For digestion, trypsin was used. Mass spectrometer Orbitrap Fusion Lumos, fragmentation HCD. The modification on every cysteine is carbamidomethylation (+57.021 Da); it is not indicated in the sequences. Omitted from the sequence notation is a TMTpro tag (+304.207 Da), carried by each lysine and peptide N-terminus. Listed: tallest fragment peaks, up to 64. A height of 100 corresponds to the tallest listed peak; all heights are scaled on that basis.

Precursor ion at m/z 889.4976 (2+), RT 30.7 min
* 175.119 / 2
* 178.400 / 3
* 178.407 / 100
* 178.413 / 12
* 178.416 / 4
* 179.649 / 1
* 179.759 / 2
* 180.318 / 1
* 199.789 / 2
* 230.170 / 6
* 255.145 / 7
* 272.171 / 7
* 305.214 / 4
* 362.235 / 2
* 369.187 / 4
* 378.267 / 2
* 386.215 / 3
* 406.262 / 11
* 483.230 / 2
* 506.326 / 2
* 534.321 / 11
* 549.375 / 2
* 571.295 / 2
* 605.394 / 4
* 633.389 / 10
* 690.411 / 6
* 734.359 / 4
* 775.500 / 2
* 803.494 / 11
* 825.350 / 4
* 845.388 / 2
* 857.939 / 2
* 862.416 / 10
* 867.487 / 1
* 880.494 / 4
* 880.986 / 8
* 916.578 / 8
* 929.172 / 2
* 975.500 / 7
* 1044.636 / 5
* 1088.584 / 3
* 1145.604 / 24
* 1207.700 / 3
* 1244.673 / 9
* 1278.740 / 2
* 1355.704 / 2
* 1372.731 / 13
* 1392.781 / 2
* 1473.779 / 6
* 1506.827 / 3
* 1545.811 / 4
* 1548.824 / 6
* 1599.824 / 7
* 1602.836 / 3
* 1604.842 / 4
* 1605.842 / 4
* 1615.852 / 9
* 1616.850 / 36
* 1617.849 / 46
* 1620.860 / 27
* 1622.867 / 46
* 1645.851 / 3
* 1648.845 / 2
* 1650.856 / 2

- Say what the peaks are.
  175.119 → y1+ +R
272.171 → y2+ +P
386.215 → y3+ +N
571.295 → y5+ +AN
734.359 → y6+ +Y
862.416 → y7+ +Q
975.500 → y8+ +I
1088.584 → y9+ +L
1145.604 → y10+ +G
1244.673 → y11+ +V
1372.731 → y12+ +Q
406.262 → b1+ +T
534.321 → b2+ +Q
633.389 → b3+ +V
690.411 → b4+ +G
803.494 → b5+ +L
916.578 → b6+ +I
1044.636 → b7+ +Q
1207.700 → b8+ +Y
1278.740 → b9+ +A
1392.781 → b10+ +N
1506.827 → b11+ +N
255.145 → y2-NH3+
369.187 → y3-NH3+
483.230 → y4-NH3+
845.388 → y7-NH3+
1355.704 → y12-NH3+
378.267 → a1+
506.326 → a2+
605.394 → a3+
775.500 → a5+
880.494 → parent-H2O++
880.986 → parent-NH3++
305.214 → whole tag

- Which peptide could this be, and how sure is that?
  TQVGLIQYANNPR
P(correct): 99%
Other contenders: -